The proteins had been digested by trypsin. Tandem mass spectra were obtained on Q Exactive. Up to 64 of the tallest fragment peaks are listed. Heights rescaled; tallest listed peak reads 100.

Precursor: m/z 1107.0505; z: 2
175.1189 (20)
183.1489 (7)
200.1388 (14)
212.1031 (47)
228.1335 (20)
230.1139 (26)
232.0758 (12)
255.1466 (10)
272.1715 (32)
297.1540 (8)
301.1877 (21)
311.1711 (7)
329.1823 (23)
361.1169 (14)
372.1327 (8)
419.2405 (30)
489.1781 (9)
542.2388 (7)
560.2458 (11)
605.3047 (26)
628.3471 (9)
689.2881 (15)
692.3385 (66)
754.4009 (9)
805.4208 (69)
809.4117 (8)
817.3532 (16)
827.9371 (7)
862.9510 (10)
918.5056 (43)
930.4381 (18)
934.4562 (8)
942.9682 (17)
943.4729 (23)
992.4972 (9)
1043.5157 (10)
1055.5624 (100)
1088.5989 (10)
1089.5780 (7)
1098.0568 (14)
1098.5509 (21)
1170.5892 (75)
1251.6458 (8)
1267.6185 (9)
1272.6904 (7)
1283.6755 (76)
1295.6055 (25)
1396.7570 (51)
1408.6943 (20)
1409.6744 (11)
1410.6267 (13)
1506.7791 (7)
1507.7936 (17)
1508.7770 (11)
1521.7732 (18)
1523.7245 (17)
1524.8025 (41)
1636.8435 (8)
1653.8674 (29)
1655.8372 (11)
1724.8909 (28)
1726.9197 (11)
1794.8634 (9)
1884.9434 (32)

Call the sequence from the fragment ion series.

Precursor m/z 1107.0505, charge 2+, neutral mass 2212.086 Da.

Take water plus a proton (19.018) as the start and read the y series from the C-terminus:
y1 175.1189: +156.1011 = R
y2 272.1715: +97.0526 = P
y3 419.2405: +147.0690 = F
y(n) 605.3047: +186.0642 = a gap that could be W, or A + D, or E + G
y(n) 692.3385: +87.0338 = S
y(n) 805.4208: +113.0823 = L/I
y(n) 918.5056: +113.0848 = L/I
y(n) 1055.5624: +137.0568 = H
y(n) 1170.5892: +115.0268 = D
y(n) 1283.6755: +113.0863 = L/I
y(n) 1396.7570: +113.0815 = L/I
y(n) 1653.8674: +257.1104 = a gap that could be A + W, or E + Q
y(n) 1724.8909: +71.0235 = A
The gap from the last y ion to the whole peptide (MH+) is 488.20, which corresponds to an unread stretch

From the N-terminus, the b series, with one proton (1.007) as its origin:
b(n) 230.1139: +229.1066 = a gap that could be Q + T
b(n) 329.1823: +99.0684 = V
b(n) 560.2458: +231.0635 = a gap that could be A + C(+57.02)
b(n) 689.2881: +129.0423 = E
b(n) 817.3532: +128.0651 = Q
b(n) 930.4381: +113.0849 = L/I
b(n) 1043.5157: +113.0776 = L/I
b(n) 1295.6055: +252.0898 = a gap that could be D + H
b(n) 1408.6943: +113.0888 = L/I
b(n) 1521.7732: +113.0789 = L/I
b(n) 1794.8634: +273.0902 = an unread stretch
Subtracting water and the last b ion from MH+: 400.22 = an unread stretch

The complement of y 1724.8909 lies 160.03 from b 329.1823: C(+57.02)

That gives [229.1066 Da]VC(+57.02)AEQLLDHLLS[186.0642 Da]FPR; these steps do not settle the rest. Read L as L or I.

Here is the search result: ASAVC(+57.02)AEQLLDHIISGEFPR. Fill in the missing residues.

ASA accounts for the 229.1066 gap (calc. 229.106).
GE accounts for the 186.0642 gap (calc. 186.064).
Calculated mass 2212.095 Da; observed 2212.086 Da.

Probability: 0.99
Peak identities: {"175.1189": "y(1)", "272.1715": "y(2)", "419.2405": "y(3)", "605.3047": "y(5)", "692.3385": "y(6)", "805.4208": "y(7)", "918.5056": "y(8)", "1055.5624": "y(9)", "1170.5892": "y(10)", "1283.6755": "y(11)", "1396.7570": "y(12)", "1653.8674": "y(14)", "1724.8909": "y(15)", "862.9510": "y(15)++", "1884.9434": "y(16)", "942.9682": "y(16)++", "992.4972": "y(17)++", "230.1139": "b(3)", "329.1823": "b(4)", "560.2458": "b(6)", "689.2881": "b(7)", "817.3532": "b(8)", "930.4381": "b(9)", "1043.5157": "b(10)", "1295.6055": "b(12)", "1408.6943": "b(13)", "1521.7732": "b(14)", "1794.8634": "b(17)", "255.1466": "y(2)-NH3", "1507.7936": "y(13)-NH3", "754.4009": "y(13)-NH3++", "1636.8435": "y(14)-NH3", "934.4562": "y(16)-NH3++", "212.1031": "b(3)-H2O", "311.1711": "b(4)-H2O", "542.2388": "b(6)-H2O", "301.1877": "a(4)", "1267.6185": "a(12)", "1098.0568": "p-H2O++", "1098.5509": "p-NH3++", "232.0758": "int(C(+57.02)A)", "361.1169": "int(C(+57.02)AE)", "489.1781": "int(C(+57.02)AEQ)", "943.4729": "y(16)++ isotope"}